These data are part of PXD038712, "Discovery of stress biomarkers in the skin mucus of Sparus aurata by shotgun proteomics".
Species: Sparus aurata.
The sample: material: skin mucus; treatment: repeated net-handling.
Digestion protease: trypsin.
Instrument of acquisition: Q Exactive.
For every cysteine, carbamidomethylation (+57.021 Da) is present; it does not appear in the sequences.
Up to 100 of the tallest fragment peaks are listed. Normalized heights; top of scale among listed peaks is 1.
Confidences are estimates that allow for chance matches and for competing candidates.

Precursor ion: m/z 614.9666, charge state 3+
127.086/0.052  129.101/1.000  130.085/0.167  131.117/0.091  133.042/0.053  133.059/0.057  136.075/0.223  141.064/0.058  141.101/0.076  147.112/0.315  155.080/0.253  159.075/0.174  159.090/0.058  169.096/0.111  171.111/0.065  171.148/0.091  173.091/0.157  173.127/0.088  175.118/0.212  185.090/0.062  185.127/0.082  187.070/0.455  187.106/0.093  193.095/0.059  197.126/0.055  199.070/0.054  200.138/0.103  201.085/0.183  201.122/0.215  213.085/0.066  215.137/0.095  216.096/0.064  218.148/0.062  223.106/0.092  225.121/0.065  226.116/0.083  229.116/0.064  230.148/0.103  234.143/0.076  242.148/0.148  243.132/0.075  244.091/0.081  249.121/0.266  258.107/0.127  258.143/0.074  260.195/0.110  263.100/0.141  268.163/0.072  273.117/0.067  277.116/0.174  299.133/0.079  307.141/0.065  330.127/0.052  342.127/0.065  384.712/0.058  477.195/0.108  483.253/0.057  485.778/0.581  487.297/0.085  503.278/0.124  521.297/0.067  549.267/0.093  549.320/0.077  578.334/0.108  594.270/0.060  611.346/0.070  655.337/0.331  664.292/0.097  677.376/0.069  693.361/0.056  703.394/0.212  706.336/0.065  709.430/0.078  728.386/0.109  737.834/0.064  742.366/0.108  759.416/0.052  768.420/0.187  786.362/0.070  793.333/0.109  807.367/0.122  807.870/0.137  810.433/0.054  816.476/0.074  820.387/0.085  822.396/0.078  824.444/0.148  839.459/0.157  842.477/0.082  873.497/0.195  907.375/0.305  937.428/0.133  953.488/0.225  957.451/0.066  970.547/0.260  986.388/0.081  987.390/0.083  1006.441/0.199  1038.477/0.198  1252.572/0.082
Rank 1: TKFDVDVTDEDFRQK
Probability correct: 0.90
PTMs: none; Elemental formula: C80H123N21O29; Calculated monoisotopic mass: 1841.8796 Da; Precursor mass error: -0.9 ppm; Taxon: Sparus aurata; Order not shown by the fragments: T1-K2, F3-V5, F12-Q14
Peak labels:
* 147.112 = y1
* 578.334 = y4
* 693.361 = y5
* 822.396 = y6
* 937.428 = y7
* 1038.477 = y8
* 1252.572 = y10
* 807.367 = y13++
* 230.148 = b2
* 706.336 = b6
* 129.101 = y1-H2O
* 130.085 = y1-NH3
* 258.143 = y2-NH3
* 807.870 = y13++ iso1